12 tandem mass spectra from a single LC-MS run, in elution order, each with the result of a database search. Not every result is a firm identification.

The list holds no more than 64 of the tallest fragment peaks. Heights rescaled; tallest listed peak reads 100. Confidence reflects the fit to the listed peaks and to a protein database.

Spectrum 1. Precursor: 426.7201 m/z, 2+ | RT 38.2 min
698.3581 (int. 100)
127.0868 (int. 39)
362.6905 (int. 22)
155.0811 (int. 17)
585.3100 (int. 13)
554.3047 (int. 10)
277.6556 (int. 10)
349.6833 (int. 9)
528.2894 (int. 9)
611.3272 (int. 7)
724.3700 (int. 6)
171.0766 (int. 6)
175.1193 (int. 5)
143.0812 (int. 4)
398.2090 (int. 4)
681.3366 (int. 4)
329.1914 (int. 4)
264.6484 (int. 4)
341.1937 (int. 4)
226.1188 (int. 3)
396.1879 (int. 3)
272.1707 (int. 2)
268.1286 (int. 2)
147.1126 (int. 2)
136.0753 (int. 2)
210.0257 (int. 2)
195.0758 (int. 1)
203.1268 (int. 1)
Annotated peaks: -
ID: unknown
Measured neutral mass: 851.426 Da

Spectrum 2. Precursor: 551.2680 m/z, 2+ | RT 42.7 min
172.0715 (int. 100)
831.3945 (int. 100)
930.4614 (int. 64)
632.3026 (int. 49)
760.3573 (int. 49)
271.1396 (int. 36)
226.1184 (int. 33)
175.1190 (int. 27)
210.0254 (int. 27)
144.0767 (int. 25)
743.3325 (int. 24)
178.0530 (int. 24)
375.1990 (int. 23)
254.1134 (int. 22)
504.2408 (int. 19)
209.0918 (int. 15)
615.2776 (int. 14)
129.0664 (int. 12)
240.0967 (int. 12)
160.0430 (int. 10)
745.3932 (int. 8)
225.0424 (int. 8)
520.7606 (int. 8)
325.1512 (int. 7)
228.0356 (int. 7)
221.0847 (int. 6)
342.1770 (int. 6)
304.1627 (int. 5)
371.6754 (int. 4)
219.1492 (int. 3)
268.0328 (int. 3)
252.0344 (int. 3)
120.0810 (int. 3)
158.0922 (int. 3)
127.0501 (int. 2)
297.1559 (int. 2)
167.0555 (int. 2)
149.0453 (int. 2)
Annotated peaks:
ion	m/z
y1	175.1190
y2	304.1627
y3	375.1990
y4	504.2408
y5	632.3026
y6	760.3573
y7	831.3945
y8	930.4614
b1	172.0715
b2	271.1396
b3	342.1770
y1-NH3	158.0922
y5-NH3	615.2776
y6-NH3	743.3325
y6-H2O 2+	371.6754
b2-NH3	254.1134
b3-NH3	325.1512
a1	144.0767
ID: (carb)-QVAQQEAER
Estimated confidence: highly likely, 85%
Alternative assignments: none of these (less likely, 15%)
Precursor error: +0.4 ppm | Share of listed intensity explained: 75% | Bonds covered: 8 of 8 | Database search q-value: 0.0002 | Measured neutral mass: 1100.521 Da

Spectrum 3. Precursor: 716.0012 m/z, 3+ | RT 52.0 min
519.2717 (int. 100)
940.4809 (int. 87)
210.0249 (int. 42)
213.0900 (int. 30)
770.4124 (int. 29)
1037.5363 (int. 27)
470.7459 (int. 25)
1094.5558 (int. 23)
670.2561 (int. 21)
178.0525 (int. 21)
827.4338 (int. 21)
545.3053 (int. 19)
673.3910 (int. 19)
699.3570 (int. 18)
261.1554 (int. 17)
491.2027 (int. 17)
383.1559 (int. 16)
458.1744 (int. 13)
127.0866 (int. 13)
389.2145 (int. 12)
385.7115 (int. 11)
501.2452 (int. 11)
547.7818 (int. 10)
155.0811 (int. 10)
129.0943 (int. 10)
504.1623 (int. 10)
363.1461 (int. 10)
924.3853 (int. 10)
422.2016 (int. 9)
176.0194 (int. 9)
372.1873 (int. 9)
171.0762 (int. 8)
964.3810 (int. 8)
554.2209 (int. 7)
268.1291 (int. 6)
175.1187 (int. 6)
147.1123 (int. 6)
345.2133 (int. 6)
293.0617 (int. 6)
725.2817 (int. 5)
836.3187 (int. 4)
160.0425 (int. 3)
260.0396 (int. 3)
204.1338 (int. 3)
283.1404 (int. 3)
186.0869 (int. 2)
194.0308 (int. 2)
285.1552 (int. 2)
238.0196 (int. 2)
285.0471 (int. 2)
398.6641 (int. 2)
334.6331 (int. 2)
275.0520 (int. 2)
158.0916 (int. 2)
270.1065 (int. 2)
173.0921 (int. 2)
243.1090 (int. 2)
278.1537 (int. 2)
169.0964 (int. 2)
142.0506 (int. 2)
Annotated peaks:
ion	m/z
y1	147.1123
y2	204.1338
y3	261.1554
y4	389.2145
y6	545.3053
y8	770.4124
y8 2+	385.7115
y9	827.4338
y10	940.4809
y10 2+	470.7459
y11	1037.5363
y11 2+	519.2717
y12	1094.5558
y12 2+	547.7818
b11	924.3853
y4-NH3	372.1873
b10-NH3	836.3187
int. GP-CO	127.0866
int. GP	155.0811
int. QG-CO	158.0916
int. P(ox)G	171.0762
int. QG	186.0869
int. NGA	243.1090
int. P(ox)GP	268.1291
int. GPD	270.1065
int. QGP	283.1404
int. QGV	285.1552
int. P(ox)GPD	383.1559
int. P(ox)GPDGN	554.2209
ID: GAP(ox)GPDGNNGAQGPP(ox)GPQGVQGGK
Estimated confidence: about even, 45%
Alternative assignments: GAPGP(ox)DGNNGAQGPP(ox)GPQGVQGGK (less likely, 25%); none of these (less likely, 30%)
Measured neutral mass: 2144.982 Da

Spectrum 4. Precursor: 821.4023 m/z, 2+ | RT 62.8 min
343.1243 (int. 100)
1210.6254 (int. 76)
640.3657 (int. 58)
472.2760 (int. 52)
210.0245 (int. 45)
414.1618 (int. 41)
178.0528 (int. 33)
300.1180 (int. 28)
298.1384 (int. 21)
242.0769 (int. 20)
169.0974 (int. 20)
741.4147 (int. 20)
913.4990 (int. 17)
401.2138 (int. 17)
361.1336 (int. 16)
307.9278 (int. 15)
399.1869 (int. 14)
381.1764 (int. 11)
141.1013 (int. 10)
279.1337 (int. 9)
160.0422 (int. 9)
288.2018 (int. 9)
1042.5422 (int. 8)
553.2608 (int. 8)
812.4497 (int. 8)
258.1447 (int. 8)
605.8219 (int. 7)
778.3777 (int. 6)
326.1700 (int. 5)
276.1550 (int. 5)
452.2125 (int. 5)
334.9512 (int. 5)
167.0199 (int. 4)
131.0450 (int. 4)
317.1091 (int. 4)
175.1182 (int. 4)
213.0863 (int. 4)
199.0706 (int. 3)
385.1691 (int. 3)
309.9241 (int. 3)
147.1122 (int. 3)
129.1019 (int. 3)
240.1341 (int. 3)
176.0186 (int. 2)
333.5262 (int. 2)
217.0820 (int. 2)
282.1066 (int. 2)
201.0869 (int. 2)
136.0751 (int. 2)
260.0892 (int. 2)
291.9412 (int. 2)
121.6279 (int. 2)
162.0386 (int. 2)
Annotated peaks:
ion	m/z
y1	147.1122
y2	276.1550
y4	472.2760
y6	640.3657
y7	741.4147
y8	812.4497
y9	913.4990
y10	1042.5422
y12	1210.6254
y12 2+	605.8219
b1	131.0450
b2	260.0892
b3	361.1336
y1-H2O	129.1019
y2-H2O	258.1447
b2-H2O	242.0769
b3-H2O	343.1243
b4-H2O	414.1618
int. AP-CO	141.1013
int. AP	169.0974
int. AE	201.0869
int. APA	240.1341
int. PAE	298.1384
int. PVE	326.1700
int. ETAP	399.1869
ID: (carb)-SETAPAETATPAPVEK
Estimated confidence: highly likely, 90%
Precursor error: +0.4 ppm | Share of listed intensity explained: 68% | Bonds covered: 12 of 15 | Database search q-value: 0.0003 | Measured neutral mass: 1640.790 Da

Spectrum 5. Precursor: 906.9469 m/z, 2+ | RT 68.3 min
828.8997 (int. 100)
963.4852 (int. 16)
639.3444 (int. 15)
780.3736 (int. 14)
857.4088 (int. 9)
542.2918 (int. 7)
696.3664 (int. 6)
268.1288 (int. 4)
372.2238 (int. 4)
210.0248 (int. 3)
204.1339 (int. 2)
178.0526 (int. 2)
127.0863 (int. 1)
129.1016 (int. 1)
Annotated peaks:
ion	m/z
y2	204.1339
y4	372.2238
y6	542.2918
y7	639.3444
y8	696.3664
y11	963.4852
y18 2+	780.3736
y19 2+	828.8997
y20 2+	857.4088
a2	129.1016
int. GPP(ox)	268.1288
ID: VGPP(ox)GPSGNAGPP(ox)GPP(ox)GPAGK
Estimated confidence: less likely, 35%
Alternative assignments: none of these (more likely than not, 65%)
Measured neutral mass: 1811.879 Da

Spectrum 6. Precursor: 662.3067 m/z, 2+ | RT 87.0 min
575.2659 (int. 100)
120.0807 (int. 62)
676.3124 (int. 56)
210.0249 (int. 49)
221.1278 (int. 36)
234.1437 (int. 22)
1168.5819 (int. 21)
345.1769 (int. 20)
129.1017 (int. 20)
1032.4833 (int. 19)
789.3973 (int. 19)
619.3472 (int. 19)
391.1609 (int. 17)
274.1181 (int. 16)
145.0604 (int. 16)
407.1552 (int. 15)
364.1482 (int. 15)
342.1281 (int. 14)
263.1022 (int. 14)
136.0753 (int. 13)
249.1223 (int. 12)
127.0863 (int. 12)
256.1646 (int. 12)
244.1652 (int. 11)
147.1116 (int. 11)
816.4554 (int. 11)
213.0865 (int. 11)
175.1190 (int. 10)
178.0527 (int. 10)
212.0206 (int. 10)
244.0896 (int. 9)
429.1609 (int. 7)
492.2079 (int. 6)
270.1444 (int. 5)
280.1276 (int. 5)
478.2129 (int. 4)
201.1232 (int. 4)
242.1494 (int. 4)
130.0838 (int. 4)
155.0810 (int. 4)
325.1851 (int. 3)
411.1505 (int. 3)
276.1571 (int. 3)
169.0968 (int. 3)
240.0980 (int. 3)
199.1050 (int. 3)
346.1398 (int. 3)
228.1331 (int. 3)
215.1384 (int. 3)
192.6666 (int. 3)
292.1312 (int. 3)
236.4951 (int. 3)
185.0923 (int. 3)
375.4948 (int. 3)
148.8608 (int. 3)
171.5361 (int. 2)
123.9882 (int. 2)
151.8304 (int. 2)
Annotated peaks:
ion	m/z
y1	147.1116
y2	234.1437
y4	478.2129
y5	575.2659
y6	676.3124
y7	789.3973
y9	1032.4833
b1	145.0604
b2	292.1312
b3	407.1552
y1-H2O	129.1017
y1-NH3	130.0838
y3-H2O	345.1769
b2-H2O	274.1181
int. PD-CO	185.0923
int. PD	213.0865
int. LT	215.1384
int. QL	242.1494
int. FD	263.1022
int. PDE	342.1281
int. FDQ	391.1609
int. PDES	429.1609
immonium F	120.0807
ID: (carb)-TFDQLTPDESK
Estimated confidence: highly likely, 90%
Precursor error: -0.1 ppm | Share of listed intensity explained: 59% | Bonds covered: 9 of 10 | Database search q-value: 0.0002 | Measured neutral mass: 1322.599 Da

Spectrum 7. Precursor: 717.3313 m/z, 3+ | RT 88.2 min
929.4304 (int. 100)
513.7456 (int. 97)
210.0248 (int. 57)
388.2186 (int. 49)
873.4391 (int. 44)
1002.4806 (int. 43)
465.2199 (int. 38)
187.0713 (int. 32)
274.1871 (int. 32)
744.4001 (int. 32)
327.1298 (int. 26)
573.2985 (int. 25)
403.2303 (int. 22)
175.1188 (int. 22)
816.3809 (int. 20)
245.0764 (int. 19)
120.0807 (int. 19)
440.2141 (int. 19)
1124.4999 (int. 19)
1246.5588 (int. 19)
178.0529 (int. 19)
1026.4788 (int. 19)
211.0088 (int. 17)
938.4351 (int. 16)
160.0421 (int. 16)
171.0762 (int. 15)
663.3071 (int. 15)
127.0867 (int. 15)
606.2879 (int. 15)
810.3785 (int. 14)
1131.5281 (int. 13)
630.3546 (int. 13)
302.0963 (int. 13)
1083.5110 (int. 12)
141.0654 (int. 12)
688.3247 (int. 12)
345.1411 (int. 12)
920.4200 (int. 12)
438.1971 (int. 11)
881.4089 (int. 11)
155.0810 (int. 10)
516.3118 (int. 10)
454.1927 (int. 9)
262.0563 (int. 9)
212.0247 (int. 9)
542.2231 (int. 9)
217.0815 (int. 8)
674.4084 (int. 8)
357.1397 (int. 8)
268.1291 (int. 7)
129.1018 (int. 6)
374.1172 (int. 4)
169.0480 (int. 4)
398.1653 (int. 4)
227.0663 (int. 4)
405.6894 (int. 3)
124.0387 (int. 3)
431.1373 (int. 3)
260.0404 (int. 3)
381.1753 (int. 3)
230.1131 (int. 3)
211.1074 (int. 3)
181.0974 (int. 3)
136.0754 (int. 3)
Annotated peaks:
ion	m/z
y4	388.2186
y6	573.2985
y7	688.3247
y9	816.3809
y10	929.4304
y10 2+	465.2199
y11	1026.4788
y11 2+	513.7456
y12	1083.5110
b2	187.0713
b4	357.1397
b5	454.1927
b13	1124.4999
y1-H2O	129.1018
int. P(ox)GP	268.1291
int. P(ox)GPP(ox)	381.1753
int. P(ox)GPP(ox)G	438.1971
int. P(ox)GADGQ	542.2231
immonium F	120.0807
ID: GEP(ox)GPP(ox)GPAGFAGPP(ox)GADGQP(ox)GAK
Estimated confidence: less likely, 35%
Alternative assignments: none of these (more likely than not, 65%)
Measured neutral mass: 2148.972 Da

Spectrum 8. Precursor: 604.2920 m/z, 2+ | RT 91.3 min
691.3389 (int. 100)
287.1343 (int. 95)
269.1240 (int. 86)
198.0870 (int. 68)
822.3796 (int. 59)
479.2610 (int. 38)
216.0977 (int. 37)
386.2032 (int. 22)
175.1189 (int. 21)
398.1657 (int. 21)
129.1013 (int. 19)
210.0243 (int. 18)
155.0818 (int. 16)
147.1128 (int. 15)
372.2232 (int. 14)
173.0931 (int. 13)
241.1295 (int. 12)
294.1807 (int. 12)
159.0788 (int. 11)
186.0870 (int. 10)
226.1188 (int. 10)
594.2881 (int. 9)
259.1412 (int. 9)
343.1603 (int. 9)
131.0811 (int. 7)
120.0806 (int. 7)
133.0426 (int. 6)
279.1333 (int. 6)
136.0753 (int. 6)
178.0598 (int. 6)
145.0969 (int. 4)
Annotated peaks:
ion	m/z
y1	147.1128
y2	294.1807
y4	479.2610
y5	594.2881
y6	691.3389
y7	822.3796
b2	216.0977
b3	287.1343
b4	386.2032
y1-H2O	129.1013
b2-H2O	198.0870
b3-H2O	269.1240
a3	259.1412
int. TA-CO	145.0969
int. TA-H2O	155.0818
int. TA	173.0931
int. GQ	186.0870
int. PDGQ	398.1657
immonium F	120.0806
ID: (carb)-ATAVMPDGQFK
Estimated confidence: highly likely, 90%
Precursor error: -0.7 ppm | Share of listed intensity explained: 84% | Bonds covered: 8 of 10 | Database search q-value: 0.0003 | Measured neutral mass: 1206.569 Da

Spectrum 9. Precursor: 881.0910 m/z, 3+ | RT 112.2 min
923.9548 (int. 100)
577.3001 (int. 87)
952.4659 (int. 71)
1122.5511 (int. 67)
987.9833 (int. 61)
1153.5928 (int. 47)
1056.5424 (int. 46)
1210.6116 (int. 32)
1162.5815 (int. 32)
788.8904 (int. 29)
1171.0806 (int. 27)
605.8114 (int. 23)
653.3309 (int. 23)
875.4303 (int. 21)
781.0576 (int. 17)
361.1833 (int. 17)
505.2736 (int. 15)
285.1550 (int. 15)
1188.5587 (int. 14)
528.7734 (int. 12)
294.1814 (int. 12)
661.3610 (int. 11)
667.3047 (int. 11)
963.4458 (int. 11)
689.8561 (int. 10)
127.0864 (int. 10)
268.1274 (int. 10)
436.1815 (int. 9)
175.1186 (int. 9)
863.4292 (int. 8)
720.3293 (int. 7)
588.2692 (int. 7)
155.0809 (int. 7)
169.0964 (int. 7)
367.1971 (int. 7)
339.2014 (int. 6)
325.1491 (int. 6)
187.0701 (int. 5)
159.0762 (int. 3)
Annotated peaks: -
ID: no confident match
Measured neutral mass: 2640.251 Da

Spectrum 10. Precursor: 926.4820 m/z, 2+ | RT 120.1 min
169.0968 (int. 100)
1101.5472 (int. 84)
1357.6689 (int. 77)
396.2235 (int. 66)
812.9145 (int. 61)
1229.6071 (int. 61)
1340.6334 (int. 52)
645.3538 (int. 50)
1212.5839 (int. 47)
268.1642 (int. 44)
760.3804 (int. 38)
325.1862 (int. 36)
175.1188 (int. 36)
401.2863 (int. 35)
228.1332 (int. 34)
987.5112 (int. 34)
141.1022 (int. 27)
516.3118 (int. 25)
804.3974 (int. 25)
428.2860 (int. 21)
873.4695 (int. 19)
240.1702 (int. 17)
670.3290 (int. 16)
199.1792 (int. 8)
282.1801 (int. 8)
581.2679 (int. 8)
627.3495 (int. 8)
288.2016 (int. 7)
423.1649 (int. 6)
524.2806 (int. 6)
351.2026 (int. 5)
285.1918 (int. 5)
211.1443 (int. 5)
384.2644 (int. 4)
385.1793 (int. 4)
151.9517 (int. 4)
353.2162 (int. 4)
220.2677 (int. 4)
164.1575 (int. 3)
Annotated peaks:
ion	m/z
y1	175.1188
y2	288.2016
y3	401.2863
y4	516.3118
y5	645.3538
y6	760.3804
y7	873.4695
y8	987.5112
y9	1101.5472
y10	1229.6071
y11	1357.6689
y14 2+	812.9145
b2	228.1332
b3	325.1862
b4	396.2235
y5-H2O	627.3495
y10-NH3	1212.5839
y11-NH3	1340.6334
y11-H2O 2+	670.3290
y14-NH3 2+	804.3974
int. PA-CO	141.1022
int. PA	169.0968
int. LP	211.1443
int. PAV	268.1642
int. LPA	282.1801
int. PAVQQ	524.2806
ID: (carb)-ALPAVQQNNLDEDLIR
Estimated confidence: highly likely, 85%
Alternative assignments: none of these (less likely, 15%)
Precursor error: +0.4 ppm | Share of listed intensity explained: 91% | Bonds covered: 14 of 15 | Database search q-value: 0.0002 | Measured neutral mass: 1850.949 Da

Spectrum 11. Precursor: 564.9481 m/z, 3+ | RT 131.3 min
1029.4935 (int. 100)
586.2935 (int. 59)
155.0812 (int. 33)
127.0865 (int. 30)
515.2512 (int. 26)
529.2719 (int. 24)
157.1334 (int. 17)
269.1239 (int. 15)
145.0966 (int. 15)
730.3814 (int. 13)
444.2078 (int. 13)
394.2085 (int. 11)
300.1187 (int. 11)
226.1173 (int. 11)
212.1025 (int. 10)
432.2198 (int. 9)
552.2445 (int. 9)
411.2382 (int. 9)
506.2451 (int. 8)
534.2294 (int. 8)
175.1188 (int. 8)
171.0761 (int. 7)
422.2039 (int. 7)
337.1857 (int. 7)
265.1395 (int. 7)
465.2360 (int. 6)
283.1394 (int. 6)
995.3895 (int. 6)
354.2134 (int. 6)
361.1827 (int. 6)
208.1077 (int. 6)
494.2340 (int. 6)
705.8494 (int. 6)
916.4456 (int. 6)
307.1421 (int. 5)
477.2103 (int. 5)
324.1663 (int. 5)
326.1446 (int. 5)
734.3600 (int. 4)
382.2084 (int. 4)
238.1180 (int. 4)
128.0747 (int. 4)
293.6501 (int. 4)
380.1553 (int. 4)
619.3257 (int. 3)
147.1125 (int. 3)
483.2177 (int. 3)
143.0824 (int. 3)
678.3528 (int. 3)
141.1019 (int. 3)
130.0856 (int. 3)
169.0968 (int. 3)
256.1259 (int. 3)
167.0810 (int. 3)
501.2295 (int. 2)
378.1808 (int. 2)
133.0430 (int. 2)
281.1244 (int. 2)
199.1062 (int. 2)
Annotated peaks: -
ID: unknown
Measured neutral mass: 1691.822 Da

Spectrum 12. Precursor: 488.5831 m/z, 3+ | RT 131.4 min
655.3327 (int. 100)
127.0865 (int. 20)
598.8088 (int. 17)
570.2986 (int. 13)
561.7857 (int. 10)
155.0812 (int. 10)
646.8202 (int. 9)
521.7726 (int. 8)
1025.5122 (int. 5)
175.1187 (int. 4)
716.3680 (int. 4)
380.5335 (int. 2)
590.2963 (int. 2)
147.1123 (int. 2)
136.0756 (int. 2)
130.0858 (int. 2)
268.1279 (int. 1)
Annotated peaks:
ion	m/z
y1	175.1187
y7	716.3680
y10 2+	521.7726
y11 2+	570.2986
y12 2+	598.8088
y13 2+	655.3327
b2	155.0812
b3	268.1279
y10-NH3	1025.5122
y11-NH3 2+	561.7857
y12-NH3 2+	590.2963
y13-NH3 2+	646.8202
a2	127.0865
ID: GPP(ox)GPP(ox)GRP(ox)GNSGIR
Estimated confidence: about even, 40%
Alternative assignments: none of these (about even, 60%)
Measured neutral mass: 1462.727 Da

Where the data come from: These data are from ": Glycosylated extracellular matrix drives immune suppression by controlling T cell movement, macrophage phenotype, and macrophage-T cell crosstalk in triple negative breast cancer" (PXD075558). The sample was prepared from Homo sapiens. Peptides were produced with trypsin as the protease. Source instrument: Q Exactive.